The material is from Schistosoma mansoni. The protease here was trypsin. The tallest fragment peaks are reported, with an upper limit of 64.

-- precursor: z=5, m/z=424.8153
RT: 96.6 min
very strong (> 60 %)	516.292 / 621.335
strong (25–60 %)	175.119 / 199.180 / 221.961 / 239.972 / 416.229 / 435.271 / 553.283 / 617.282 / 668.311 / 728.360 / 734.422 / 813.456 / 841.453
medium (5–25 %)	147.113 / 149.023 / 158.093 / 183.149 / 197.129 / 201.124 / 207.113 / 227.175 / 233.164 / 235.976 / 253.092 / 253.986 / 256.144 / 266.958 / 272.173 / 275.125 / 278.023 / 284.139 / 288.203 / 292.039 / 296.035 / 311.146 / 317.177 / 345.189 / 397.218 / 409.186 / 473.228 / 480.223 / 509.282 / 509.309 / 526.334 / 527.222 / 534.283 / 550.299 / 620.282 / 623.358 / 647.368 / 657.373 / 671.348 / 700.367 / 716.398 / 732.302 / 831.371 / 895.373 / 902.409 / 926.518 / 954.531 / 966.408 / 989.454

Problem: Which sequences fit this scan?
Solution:
1) LPWIHHGILSAYDHASM(ox)R (0.99)

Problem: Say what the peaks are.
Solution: 175.12 y1 | 409.19 y3 | 480.22 y4 | 617.28 y5 | 895.37 y7 | 966.41 y8 | 527.22 y9++ | 647.37 b5 | 841.45 b7 | 954.53 b8 | 158.09 y1-NH3 | 345.19 y3-CH4SO | 553.28 y5-CH4SO | 668.31 y6-CH4SO | 831.37 y7-CH4SO | 902.41 y8-CH4SO | 183.15 a2 | 813.46 a7

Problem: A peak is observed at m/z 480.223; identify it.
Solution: m/z 480.223 is y4: the last 4 residues (ASMR), charge 1+.

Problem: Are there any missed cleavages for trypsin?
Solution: There are none.

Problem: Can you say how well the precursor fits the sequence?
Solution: The error is -1.0 ppm relative to the theoretical m/z of 424.8157.

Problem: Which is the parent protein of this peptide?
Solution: Cytochrome C1, putative (G4LZ24), residues 60 to 77.